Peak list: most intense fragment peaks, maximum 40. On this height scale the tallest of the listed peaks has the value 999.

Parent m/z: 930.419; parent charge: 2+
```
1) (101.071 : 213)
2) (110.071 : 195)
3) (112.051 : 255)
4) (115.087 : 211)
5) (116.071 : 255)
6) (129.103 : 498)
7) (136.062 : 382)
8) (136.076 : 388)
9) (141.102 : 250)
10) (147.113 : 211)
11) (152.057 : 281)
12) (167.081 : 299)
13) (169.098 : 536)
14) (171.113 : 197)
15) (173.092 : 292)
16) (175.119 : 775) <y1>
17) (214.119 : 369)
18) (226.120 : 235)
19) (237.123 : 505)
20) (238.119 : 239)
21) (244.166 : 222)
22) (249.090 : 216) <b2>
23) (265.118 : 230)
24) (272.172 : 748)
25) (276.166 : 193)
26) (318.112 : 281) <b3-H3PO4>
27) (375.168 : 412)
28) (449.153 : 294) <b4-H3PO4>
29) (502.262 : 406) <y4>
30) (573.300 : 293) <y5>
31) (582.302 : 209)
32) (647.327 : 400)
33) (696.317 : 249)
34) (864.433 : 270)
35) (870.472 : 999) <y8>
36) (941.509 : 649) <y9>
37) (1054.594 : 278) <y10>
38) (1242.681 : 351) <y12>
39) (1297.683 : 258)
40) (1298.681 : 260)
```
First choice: TM(ox)S(ph)MASTIAPSIAPTER, probability 0.95
Modifications: oxidation on M2 and phosphorylation on S3
Theoretical neutral mass: 1858.8206 Da
Cleavages seen: 8 of 16
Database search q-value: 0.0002
Protein: Rho guanyl nucleotide exchange factor (rgf1, Q7SHY5)
Stretches of unproven order: T1-M2, S3-A5, S6-T7, P10-I12, P14-E16

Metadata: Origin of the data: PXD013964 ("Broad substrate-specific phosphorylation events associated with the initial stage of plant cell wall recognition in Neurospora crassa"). The sample material stems from Neurospora crassa. The proteins underwent trypsin digestion. Run on Q Exactive.